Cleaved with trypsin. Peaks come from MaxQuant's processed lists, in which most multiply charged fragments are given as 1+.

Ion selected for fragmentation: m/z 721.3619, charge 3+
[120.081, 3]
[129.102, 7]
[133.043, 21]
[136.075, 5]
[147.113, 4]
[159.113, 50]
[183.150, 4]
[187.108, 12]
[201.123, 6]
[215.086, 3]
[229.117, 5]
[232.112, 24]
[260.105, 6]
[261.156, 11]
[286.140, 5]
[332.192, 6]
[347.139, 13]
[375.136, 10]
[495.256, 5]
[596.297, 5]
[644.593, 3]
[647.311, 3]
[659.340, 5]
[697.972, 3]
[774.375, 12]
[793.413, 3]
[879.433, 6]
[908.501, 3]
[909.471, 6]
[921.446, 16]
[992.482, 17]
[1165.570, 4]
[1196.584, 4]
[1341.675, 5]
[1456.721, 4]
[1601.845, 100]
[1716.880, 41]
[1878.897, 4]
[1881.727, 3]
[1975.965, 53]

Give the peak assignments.
147.113 y1 +K, 261.156 y2 +N, 332.192 y3 +A, 495.256 y4 +Y, 596.297 y5 +T, 879.433 y7 +PW, 1601.845 y13, 1716.880 y14 +D, 1975.965 y16 +C[Carbamidomethyl]V, 187.108 b2 +SV, 347.139 b3 +C[Carbamidomethyl], 129.102 y1-H2O, 159.113 a2, 232.112 internal VC[Carbamidomethyl]-CO, 260.105 internal VC[Carbamidomethyl], 375.136 internal C[Carbamidomethyl]VD, 133.043 imm. C(cam), 136.075 imm. Y

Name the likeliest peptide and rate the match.
  SVC[Carbamidomethyl]VDPIVQREPWTYANK [almost certain]

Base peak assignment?
Peak m/z 1601.845 -> y13: the last 13 residues (PIVQREPWTYANK), charge 1+.

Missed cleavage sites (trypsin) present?
Missed cleavage count: 1; located after R10.

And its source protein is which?
Ectonucleoside triphosphate diphosphohydrolase 5 isoform X1 (LOC113503203, A0A7E5WJK3, Trichoplusia ni), residues 317 to 334.

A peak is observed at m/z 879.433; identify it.
mz=879.433; ion=y7; description=the last 7 residues (PWTYANK), charge 1+